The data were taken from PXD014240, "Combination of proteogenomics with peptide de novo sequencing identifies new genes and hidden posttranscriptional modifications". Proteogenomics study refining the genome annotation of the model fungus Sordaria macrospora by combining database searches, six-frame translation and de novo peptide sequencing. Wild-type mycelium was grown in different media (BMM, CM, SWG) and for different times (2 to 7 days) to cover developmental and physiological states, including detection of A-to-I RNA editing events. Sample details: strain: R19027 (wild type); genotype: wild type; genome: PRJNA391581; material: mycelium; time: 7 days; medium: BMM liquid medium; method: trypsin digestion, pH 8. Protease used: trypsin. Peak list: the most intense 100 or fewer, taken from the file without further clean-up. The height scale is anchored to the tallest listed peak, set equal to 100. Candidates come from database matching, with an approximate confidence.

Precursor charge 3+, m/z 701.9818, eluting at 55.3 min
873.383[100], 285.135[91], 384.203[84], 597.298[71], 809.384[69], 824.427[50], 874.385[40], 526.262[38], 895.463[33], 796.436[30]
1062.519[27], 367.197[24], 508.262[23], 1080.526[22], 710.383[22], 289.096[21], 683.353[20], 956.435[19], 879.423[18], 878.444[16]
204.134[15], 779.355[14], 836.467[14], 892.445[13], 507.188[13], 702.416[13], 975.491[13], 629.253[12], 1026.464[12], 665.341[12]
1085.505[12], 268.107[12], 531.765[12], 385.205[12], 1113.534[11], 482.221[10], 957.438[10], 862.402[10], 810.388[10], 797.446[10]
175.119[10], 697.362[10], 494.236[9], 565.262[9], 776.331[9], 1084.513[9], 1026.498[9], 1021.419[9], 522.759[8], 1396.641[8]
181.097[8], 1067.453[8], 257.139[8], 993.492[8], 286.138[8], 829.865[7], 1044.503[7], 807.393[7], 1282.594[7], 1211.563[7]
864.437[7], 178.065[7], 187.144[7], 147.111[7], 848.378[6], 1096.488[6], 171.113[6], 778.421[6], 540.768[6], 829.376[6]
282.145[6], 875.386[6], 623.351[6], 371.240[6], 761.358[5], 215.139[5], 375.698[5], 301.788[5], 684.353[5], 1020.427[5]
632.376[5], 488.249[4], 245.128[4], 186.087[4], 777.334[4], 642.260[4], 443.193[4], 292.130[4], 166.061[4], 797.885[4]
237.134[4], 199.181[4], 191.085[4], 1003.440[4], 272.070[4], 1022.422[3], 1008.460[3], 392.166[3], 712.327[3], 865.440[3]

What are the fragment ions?
147.111 -> y1 +K; 204.134 -> y2 +G; 367.197 -> y3 +Y; 482.221 -> y4 +D; 629.253 -> y5 +M[+15.9949]; 776.331 -> y6 +F; 873.383 -> y7 +P; 1020.427 -> y8 +M[+15.9949]; 285.135 -> b2 +FH; 384.203 -> b3 +V; 683.353 -> b6 +PTT; 796.436 -> b7 +L; 1084.513 -> b9 +C[+57.0215]Q; 565.262 -> y5-CH4SO; 712.327 -> y6-CH4SO; 809.384 -> y7-CH4SO; 665.341 -> b6-H2O; 778.421 -> b7-H2O; 257.139 -> a2; 392.166 -> internal M[+15.9949]PF; 507.188 -> internal PFM[+15.9949]D; 286.138 -> b2 isotope; 385.205 -> b3 isotope; 684.353 -> b6 isotope; 777.334 -> y6 isotope; 797.446 -> b7 isotope; 810.388 -> y7-CH4SO isotope; 874.385 -> y7 isotope; 875.386 -> y7 2nd isotope

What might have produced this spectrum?
FHVPTTLC[+57.0215]QM[+15.9949]PFM[+15.9949]DYGK
Chance of being right: 99%
Likely interfering peptide: LGADHPSTLTSMANLASTYR, 3+, precursor 702.68. Ions: 171.113 -> b2; 175.119 -> y1; 494.236 -> b5; 526.262 -> y4; 597.298 -> y5; 710.383 -> y6; 824.427 -> y7; 895.463 -> y8; 1026.498 -> y9; 1080.526 -> b11; 1113.534 -> y10